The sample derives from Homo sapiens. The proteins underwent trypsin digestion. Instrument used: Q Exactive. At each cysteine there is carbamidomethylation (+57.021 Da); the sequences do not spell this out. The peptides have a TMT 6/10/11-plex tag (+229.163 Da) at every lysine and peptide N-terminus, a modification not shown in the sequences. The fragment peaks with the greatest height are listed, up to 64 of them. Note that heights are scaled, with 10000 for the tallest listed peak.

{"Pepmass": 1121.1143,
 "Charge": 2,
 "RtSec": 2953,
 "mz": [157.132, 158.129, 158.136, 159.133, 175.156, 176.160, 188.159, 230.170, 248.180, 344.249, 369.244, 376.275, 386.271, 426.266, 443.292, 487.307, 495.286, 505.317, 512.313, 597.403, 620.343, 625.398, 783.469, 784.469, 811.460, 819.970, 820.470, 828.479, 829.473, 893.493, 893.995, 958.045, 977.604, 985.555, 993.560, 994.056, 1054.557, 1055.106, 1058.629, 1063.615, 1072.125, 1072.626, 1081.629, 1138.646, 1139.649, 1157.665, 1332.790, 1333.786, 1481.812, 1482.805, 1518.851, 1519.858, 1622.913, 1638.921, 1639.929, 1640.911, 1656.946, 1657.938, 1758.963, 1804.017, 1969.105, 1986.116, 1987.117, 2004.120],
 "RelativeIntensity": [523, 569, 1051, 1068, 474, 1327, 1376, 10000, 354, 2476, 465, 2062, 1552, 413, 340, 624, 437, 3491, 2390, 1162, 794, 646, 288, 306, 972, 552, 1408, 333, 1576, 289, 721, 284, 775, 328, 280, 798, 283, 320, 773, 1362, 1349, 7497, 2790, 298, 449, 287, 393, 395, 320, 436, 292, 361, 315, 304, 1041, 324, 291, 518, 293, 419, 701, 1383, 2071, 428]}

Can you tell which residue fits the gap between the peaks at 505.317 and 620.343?
The spacing of 115.026 matches aspartate (D), whose residue mass is 115.027.

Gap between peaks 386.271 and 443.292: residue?
Spacing 57.021 -> glycine (G), residue mass 57.021.

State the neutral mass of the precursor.
Taking the proton mass 1.00728 off the m/z and then multiplying by 2 gives 2240.214 Da.

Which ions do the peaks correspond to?
230.170 intact tag, 376.275 y(1), 386.271 b(1), 426.266 b(2)-NH3, 443.292 b(2), 487.307 y(2)-H2O, 505.317 y(2), 512.313 b(3)-H3PO4, 620.343 y(3), 625.398 b(4)-H3PO4, 819.970 b(11)-H3PO4²⁺, 977.604 y(4), 1072.125 p-H3PO4²⁺, 1332.790 y(7), 1333.786 y(7) M+1, 1518.851 y(9), 1519.858 y(9) M+1, 1638.921 b(11)-H3PO4

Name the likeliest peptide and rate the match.
RGS[Phospho]IGENQIKDEK
Conf.: 99%
Other contenders: nothing close